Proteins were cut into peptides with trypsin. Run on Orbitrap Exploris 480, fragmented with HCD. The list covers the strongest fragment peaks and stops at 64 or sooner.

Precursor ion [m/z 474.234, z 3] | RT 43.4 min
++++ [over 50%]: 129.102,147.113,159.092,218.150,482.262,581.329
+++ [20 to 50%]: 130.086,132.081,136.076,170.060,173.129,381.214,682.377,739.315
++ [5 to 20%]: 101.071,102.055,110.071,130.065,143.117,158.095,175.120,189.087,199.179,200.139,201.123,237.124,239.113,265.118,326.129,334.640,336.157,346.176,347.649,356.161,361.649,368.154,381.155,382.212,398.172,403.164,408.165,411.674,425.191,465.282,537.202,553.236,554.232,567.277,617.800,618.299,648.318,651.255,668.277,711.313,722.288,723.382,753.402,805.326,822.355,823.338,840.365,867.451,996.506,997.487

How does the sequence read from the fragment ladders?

Charge 3+ and m/z 474.234 put the neutral mass of the precursor at 1419.680 Da.

We read the y series from the C-terminus, starting from water plus a proton (19.018):
y1 147.113: +128.095 = K
y2 218.150: +71.037 = A
y3 381.214: +163.064 = Y
y4 482.262: +101.048 = T
y5 581.329: +99.067 = V
y6 682.377: +101.048 = T
y7 753.402: +71.025 = A
y8 867.451: +114.049 = N
y9 996.506: +129.055 = E
MH+ minus the last y ion: 424.18 = a gap that this step does not resolve

From a start of one proton (1.007), the b ions read from the N-terminal end:
b? 425.191: +424.184 = a gap that this step does not resolve
b? 554.232: +129.041 = E
b? 668.277: +114.045 = N
b? 739.315: +71.038 = A
b? 840.365: +101.050 = T

From these steps alone: [424.184]ENATVTYAK.

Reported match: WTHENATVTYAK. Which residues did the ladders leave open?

424.184: WTH, 424.186 by calculation
The whole peptide comes to 1419.678 Da, against 1419.680 measured.

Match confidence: 99%
Peak assignments: {"immonium E": 102.055, "immonium H": 110.071, "y1-18": 129.102, "y1-17": 130.086, "immonium Y": 136.076, "y1": 147.113, "immonium W": 159.092, "y2-18": 200.139, "y2-17": 201.123, "y2": 218.150, "int. TY-28": 237.124, "int. TH": 239.113, "int. TY": 265.118, "b5-17^2": 326.129, "b5^2": 334.640, "int. TYA": 336.157, "b6-17^2": 361.649, "int. THE": 368.154, "y3": 381.214, "b7-18^2": 411.674, "b3": 425.191, "y4": 482.262, "b4": 554.232, "y10^2": 567.277, "y5": 581.329, "y11^2": 617.800, "y11^2 isotope": 618.299, "b5-17": 651.255, "b5": 668.277, "y6": 682.377, "b6-17": 722.288, "b6": 739.315, "y7": 753.402, "b7-18": 822.355, "b7-17": 823.338, "b7": 840.365, "y8": 867.451, "y9": 996.506}